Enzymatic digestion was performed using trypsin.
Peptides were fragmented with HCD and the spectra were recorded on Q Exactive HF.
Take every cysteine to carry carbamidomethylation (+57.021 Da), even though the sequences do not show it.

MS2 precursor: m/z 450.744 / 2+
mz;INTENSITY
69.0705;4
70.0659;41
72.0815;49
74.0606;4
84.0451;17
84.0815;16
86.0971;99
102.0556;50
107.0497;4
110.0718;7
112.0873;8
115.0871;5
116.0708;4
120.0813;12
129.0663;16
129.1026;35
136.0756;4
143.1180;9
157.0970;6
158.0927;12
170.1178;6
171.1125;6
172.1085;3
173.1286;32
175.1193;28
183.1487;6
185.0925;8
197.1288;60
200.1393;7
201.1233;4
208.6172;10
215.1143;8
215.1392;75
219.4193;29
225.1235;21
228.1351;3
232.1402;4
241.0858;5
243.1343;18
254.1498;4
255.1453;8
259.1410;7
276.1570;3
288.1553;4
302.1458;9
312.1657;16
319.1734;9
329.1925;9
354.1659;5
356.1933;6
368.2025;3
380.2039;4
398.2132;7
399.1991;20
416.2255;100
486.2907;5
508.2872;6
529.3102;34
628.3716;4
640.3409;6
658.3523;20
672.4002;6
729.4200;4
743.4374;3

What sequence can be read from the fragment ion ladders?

For the precursor at m/z 450.744 in charge state 2+, the neutral mass is 899.473 Da.

The y ladder begins at 19.018 (water plus a proton) and is read from the C-terminus:
y1 175.1193: +156.1015 = R
y2 232.1402: +57.0209 = G
y3 319.1734: +87.0332 = S
y4 416.2255: +97.0521 = P
y5 529.3102: +113.0847 = L/I
y6 658.3523: +129.0421 = E
Step from the final y ion to the whole peptide (MH+): 242.13 = maybe E + L/I, or K + N; order not shown

Combined: (242.13 Da)ELPSGR. These steps give only the mass of each gap. L = Leu or Ile.

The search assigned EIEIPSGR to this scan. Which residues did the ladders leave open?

The gap of 242.13 is EI, calculated 242.127.
Total: 899.471 Da calculated, 899.473 Da from the precursor.

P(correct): 0.99
Annotation: 416.2255 y4, 86.0971 immonium L/I, 215.1392 a2, 102.0556 a1, 70.0659 immonium P, 529.3102 y5, 175.1193 y1, 225.1235 b2-18, 658.3523 y6, 399.1991 y4-17, 243.1343 b2, 84.0451 immonium E-18, 158.0927 y1-17, 208.6172 y4^2+, 302.1458 y3-17, 319.1734 y3, 112.0873 immonium R-17, 215.1143 y2-17, 185.0925 internal PS, 398.2132 y4-18, 157.0970 internal PS-28, 640.3409 y6-18, 354.1659 b3-18, 232.1402 y2